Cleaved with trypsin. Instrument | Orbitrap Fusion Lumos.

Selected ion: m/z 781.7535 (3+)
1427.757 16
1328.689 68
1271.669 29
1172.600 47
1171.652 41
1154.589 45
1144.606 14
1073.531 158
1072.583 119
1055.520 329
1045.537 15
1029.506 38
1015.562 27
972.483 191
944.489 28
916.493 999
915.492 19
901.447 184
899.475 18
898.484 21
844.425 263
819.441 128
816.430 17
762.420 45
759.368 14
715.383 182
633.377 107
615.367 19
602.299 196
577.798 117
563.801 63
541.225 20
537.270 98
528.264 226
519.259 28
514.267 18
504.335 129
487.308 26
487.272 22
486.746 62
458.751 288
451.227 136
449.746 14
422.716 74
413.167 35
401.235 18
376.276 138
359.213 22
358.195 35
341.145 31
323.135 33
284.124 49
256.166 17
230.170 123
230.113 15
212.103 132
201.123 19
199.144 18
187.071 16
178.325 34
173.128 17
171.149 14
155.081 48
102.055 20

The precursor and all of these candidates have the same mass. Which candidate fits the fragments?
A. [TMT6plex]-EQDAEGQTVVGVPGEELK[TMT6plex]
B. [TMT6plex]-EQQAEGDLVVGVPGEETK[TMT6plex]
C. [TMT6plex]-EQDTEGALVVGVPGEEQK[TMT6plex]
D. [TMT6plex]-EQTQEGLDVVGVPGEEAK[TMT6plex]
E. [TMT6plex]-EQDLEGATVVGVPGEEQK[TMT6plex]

Answer: E
b and y ions matched: 4 for A, 3 for B, 18 for C, 6 for D and 22 for E.

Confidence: confident
Fragment ions: 102.055 = imm E | 155.081 = int PG | 171.149 = int VV-CO | 173.128 = int TV-CO | 187.071 = int EG | 199.144 = int VV | 201.123 = int TV | 212.103 = int GAT-H2O | 230.113 = int GAT | 230.170 = whole tag | 256.166 = int VVG | 284.124 = int PGE | 359.213 = b1 | 376.276 = y1 | 413.167 = int PGEE | 449.746 = y6-H2O^2 | 458.751 = y6^2 | 487.272 = b2 | 487.308 = y2-NH3 | 504.335 = y2 | 541.225 = int PGEEQ | 602.299 = b3 | 615.367 = y3-H2O | 633.377 = y3 | 715.383 = b4 | 762.420 = y4 | 816.430 = a5 | 819.441 = y5 | 844.425 = b5 | 898.484 = y6-H2O | 899.475 = y6-NH3 | 901.447 = b6 | 916.493 = y6 | 944.489 = a7 | 972.483 = b7 | 1015.562 = y7 | 1045.537 = a8 | 1055.520 = b8-H2O | 1072.583 = y8 | 1073.531 = b8 | 1144.606 = a9 | 1154.589 = b9-H2O | 1171.652 = y9 | 1172.600 = b9 | 1271.669 = b10 | 1328.689 = b11 | 1427.757 = b12